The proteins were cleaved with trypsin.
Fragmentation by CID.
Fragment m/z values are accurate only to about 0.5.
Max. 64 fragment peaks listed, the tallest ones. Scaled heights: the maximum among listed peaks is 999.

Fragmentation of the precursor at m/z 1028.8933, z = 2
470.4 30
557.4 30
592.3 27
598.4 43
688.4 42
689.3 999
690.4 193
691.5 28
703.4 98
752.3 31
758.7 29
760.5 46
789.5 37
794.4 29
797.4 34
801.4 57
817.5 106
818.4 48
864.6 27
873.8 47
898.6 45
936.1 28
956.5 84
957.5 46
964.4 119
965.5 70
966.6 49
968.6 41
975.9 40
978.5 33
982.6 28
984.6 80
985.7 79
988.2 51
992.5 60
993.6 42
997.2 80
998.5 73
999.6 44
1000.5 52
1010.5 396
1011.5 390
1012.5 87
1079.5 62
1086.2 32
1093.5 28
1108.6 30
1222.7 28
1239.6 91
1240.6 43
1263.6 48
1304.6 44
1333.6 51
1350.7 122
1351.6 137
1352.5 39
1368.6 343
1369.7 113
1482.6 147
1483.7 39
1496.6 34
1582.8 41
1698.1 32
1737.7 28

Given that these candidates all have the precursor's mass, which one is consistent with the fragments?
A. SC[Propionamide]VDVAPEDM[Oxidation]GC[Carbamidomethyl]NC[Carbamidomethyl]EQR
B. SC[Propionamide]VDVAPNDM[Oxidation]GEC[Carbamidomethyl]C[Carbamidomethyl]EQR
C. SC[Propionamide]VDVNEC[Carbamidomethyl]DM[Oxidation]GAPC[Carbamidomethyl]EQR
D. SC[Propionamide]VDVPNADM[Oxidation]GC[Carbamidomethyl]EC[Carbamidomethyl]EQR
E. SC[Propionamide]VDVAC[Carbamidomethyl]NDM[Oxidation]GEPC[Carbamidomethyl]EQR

C.

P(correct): 85%
Fragment annotation:
689.3 → y5 or b6
1368.6 → y11
1482.6 → y12
1351.6 → b12-NH3 or y11-NH3
1350.7 → b12-H2O or y11-H2O
964.4 → y8
1369.7 → y11 isotope
817.5 → y7
1239.6 → y10
965.5 → y8 isotope
1079.5 → y9
801.4 → b7-NH3
818.4 → b7
760.5 → y6
898.6 → y15^2+
1483.7 → y12 isotope
978.5 → b8
557.4 → b5-H2O
1093.5 → b9
1737.7 → b15-NH3
592.3 → y4